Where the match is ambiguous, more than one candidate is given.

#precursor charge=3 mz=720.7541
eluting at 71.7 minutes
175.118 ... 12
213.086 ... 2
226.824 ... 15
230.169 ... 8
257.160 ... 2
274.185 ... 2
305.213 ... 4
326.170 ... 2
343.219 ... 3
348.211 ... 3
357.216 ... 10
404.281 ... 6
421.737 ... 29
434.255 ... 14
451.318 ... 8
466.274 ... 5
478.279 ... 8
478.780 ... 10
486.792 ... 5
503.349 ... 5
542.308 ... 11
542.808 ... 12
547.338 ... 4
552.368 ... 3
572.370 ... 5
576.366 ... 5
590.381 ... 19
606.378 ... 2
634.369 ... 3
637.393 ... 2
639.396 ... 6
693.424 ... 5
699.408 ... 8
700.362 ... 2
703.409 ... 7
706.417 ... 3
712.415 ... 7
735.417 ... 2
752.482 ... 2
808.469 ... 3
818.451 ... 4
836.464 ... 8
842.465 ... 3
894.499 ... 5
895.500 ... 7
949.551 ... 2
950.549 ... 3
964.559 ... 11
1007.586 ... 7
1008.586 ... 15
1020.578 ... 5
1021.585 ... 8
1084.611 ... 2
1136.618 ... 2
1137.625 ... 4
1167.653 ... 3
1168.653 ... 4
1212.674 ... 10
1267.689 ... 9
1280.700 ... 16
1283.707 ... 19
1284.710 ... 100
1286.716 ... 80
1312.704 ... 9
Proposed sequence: [TMTpro]-GITHEIQIPDISTK[TMTpro]
Probability correct: 0.99
Monoisotopic mass: 2159.2447 Da | Precursor mass error: -2.0 ppm | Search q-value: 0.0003
Labelled peaks:
305.213 → tag ion
348.211 → b(4)-H2O++
357.216 → b(4)++
421.737 → b(5)++
434.255 → y(5)++
451.318 → y(1)
478.279 → b(6)++
542.308 → b(7)++
542.808 → b(7)++ 13C
552.368 → y(2)
576.366 → b(3)
639.396 → y(3)
752.482 → y(4)
842.465 → b(5)
964.559 → y(6)
Likely also present: [TMTpro]-EISTTIAFVR (2+), giving y(1) 175.118, y(2) 274.185, b(2) 547.338, b(3) 634.369, y(6) 706.417, b(4) 735.417, b(5) 836.464, y(8) 894.499, b(6) 949.551, y(9) 1007.586, b(8) 1167.653

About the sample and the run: Digestion was done with trypsin. The mass spectrometer was Orbitrap Fusion Lumos.